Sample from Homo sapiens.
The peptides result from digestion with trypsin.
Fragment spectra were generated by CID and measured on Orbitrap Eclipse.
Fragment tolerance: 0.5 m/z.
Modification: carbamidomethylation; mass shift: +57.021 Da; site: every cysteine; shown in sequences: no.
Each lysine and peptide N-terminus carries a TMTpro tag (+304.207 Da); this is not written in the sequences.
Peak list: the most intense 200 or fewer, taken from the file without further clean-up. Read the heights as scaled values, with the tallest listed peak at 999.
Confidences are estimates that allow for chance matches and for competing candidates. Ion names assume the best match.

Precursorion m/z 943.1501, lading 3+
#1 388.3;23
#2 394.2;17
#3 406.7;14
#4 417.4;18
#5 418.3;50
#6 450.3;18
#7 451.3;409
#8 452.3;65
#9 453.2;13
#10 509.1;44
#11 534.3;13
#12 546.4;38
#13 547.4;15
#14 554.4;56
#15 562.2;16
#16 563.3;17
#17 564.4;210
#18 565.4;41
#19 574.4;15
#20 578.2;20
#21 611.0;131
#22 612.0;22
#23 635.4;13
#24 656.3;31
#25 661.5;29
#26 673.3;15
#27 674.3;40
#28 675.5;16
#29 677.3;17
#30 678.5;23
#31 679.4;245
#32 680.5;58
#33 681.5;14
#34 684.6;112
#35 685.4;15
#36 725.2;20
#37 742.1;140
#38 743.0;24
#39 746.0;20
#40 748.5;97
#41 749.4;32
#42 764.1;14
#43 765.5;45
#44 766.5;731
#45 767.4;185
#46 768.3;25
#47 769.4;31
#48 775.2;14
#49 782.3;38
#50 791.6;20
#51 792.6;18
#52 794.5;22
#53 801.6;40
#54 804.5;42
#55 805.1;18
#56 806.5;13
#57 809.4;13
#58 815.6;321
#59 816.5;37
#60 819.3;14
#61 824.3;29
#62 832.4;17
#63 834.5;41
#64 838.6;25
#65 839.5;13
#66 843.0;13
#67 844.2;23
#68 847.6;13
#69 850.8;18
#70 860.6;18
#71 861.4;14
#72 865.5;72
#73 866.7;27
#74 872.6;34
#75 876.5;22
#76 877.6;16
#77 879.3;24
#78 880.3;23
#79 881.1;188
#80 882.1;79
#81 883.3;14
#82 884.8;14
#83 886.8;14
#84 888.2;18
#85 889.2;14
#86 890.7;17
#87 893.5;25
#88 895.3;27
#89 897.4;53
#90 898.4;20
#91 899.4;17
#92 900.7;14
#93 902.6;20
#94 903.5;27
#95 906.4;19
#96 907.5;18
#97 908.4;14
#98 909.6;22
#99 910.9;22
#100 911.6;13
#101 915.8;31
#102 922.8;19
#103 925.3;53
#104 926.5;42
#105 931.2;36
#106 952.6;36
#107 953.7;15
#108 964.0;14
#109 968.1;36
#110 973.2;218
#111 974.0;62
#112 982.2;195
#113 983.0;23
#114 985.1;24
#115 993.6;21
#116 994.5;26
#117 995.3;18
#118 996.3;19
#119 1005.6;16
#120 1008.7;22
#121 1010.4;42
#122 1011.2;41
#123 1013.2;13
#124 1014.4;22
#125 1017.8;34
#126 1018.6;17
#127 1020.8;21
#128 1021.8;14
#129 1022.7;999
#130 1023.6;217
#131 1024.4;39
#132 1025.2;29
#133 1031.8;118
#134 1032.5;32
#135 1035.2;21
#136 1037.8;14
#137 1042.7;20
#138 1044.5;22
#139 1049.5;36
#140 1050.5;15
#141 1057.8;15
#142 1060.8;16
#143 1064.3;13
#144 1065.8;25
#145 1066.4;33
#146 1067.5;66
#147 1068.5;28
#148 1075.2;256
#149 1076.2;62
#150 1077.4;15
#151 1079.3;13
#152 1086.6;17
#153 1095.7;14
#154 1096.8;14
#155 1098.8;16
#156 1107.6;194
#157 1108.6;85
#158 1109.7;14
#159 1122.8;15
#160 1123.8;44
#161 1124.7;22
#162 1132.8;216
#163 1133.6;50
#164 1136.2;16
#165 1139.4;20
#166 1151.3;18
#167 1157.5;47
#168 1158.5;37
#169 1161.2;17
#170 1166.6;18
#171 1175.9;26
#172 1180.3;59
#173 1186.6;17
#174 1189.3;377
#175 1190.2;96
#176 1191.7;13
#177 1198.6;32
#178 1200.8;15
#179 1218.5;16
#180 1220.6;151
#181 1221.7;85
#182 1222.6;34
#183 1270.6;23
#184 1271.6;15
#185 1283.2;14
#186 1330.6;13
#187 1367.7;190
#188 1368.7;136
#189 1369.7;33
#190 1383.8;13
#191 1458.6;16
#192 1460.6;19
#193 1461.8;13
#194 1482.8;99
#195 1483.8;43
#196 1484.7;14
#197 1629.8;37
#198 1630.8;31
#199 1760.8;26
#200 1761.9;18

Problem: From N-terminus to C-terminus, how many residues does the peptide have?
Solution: Peptide length = 18 residues.

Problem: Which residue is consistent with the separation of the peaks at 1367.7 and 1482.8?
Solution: The distance between the peaks is 115.1, which fits the residue mass of aspartate (D), 115.0.

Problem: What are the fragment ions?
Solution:
* 451.3 = y1
* 564.4 = y2
* 679.4 = y3
* 766.5 = y4
* 865.5 = y5
* 952.6 = y6
* 1067.5 = y7
* 1198.6 = y8
* 804.5 = y11^2
* 418.3 = b1
* 674.3 = b3
* 834.5 = b4
* 994.5 = b5
* 1107.6 = b6
* 1220.6 = b7
* 611.0 = b7^2
* 1367.7 = b8
* 684.6 = b8^2
* 1482.8 = b9
* 742.1 = b9^2
* 1629.8 = b10
* 815.6 = b10^2
* 1760.8 = b11
* 881.1 = b11^2
* 982.2 = b13^2
* 1031.8 = b14^2
* 1075.2 = b15^2
* 1189.3 = b17^2
* 661.5 = y3-H2O
* 748.5 = y4-H2O
* 1049.5 = y7-H2O
* 973.2 = b13-H2O^2
* 1022.7 = b14-H2O^2
* 1132.8 = b16^2 or y16-H2O^2
* 452.3 = y1 M+1
* 565.4 = y2 M+1
* 675.5 = b3 M+1
* 680.5 = y3 M+1
* 749.4 = y4-H2O M+1
* 767.4 = y4 M+1
* 866.7 = y5 M+1
* 953.7 = y6 M+1
* 995.3 = b5 M+1
* 1050.5 = y7-H2O M+1
* 1108.6 = b6 M+1
* 1221.7 = b7 M+1
* 1368.7 = b8 M+1
* 1483.8 = b9 M+1
* 1630.8 = b10 M+1
* 1761.9 = b11 M+1

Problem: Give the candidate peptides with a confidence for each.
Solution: LQQCCILFDFMDSVSDLK
Chance of being right: 99%

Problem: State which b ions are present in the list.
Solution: b1, b3, b4, b5, b6, b7, b8, b9, b10, b11, b13, b14, b15 and b17.